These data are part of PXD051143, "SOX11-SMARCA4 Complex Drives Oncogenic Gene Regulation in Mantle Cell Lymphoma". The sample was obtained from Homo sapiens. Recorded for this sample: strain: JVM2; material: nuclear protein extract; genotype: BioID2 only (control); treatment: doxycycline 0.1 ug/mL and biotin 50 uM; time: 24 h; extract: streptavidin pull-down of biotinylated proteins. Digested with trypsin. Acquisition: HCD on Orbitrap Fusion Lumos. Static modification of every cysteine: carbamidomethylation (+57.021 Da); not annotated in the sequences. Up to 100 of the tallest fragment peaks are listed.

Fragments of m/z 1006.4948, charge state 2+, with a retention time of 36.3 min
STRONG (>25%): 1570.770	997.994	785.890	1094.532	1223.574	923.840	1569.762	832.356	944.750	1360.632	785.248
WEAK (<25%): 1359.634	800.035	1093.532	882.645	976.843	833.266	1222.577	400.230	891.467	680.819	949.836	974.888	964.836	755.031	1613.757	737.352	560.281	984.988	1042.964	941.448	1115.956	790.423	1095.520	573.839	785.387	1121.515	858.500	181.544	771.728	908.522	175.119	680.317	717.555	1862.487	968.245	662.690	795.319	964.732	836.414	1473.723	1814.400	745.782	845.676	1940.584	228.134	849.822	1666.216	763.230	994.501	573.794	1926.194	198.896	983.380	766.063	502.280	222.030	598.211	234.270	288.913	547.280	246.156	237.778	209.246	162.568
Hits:
1. GGLNTPLHESDFSGVTPQR, 0.90
Mods: none
Calculated mass: 2010.9759 Da
Error: -0.4 ppm
Bonds covered: 8 of 18
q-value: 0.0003
Matched peaks: 175.119 [y1] | 228.134 [b3] | 400.230 [y3] | 680.317 [y12++] | 785.387 [y14++] | 790.423 [b8] | 891.467 [y8] | 1093.532 [y10] | 1121.515 [b11] | 1222.577 [y11] | 1359.634 [y12] | 1360.632 [y12 iso1] | 1569.762 [y14]